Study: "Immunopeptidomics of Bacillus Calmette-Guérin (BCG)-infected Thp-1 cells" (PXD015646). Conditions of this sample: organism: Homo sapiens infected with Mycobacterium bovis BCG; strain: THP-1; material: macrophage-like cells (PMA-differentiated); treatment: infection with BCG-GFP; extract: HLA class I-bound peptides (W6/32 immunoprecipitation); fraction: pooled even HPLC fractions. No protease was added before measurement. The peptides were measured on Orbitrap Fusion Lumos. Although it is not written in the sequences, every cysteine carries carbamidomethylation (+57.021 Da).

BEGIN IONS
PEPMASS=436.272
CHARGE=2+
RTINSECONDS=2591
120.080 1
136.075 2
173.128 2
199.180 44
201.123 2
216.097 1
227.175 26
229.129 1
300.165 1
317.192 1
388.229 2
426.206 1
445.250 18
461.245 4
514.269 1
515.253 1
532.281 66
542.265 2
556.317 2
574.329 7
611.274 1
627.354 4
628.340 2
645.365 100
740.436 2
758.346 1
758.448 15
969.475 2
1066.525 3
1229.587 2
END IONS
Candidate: LLLSGAARA, probability 0.99
Mods: none
Elemental formula: C38H70N12O11
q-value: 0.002
Precursor neutral mass: 870.529 Da
What each peak is:
173.128	int(LS-CO)
199.180	a(2)
201.123	int(LS)
216.097	int(SGA)
227.175	b(2)
229.129	y(2)-NH3
300.165	y(3)-NH3
317.192	y(3)
388.229	y(4)
445.250	y(5)
514.269	y(6)-H2O
515.253	y(6)-NH3
532.281	y(6)
627.354	y(7)-H2O
628.340	y(7)-NH3
645.365	y(7)
740.436	y(8)-H2O
758.448	y(8)